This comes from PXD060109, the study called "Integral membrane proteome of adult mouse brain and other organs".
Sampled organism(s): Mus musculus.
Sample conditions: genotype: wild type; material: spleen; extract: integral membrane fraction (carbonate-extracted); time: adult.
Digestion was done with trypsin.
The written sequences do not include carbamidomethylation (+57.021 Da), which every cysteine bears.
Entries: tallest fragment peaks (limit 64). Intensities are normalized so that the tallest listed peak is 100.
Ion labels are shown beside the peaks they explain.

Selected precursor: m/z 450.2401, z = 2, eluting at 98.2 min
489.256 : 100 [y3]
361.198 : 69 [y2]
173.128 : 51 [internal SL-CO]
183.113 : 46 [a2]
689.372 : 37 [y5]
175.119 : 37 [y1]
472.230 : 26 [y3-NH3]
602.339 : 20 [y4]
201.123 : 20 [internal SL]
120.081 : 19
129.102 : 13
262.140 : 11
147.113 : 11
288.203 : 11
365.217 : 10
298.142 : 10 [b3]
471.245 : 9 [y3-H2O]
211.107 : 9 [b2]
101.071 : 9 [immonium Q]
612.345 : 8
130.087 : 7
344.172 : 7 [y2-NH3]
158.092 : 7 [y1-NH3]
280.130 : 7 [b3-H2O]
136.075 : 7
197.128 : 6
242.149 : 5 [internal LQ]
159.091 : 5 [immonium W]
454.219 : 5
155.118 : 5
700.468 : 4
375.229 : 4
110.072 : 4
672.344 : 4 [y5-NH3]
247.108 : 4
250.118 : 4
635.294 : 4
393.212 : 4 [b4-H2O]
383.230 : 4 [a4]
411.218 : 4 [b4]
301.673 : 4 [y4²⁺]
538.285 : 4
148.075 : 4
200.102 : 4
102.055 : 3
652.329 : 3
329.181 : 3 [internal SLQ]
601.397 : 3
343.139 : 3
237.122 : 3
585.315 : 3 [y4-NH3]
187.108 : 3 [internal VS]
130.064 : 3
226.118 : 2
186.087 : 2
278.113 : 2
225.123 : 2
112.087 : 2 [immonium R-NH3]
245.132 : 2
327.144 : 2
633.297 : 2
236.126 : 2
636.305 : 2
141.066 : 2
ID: (-17.03)-QVSLQWR
Confidence: 99%
Modified residues: cyclisation to pyroglutamate on the N-terminus
Theoretical neutral mass: 898.4661 Da
Precursor mass error: -0.5 ppm
Share of listed intensity explained: 73%
Cleavages seen: 5 of 6
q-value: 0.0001
Protein: Sialoadhesin (Siglec1, Q62230)
Precursor neutral mass: 898.466 Da
Order not shown by the fragments: Q1-V2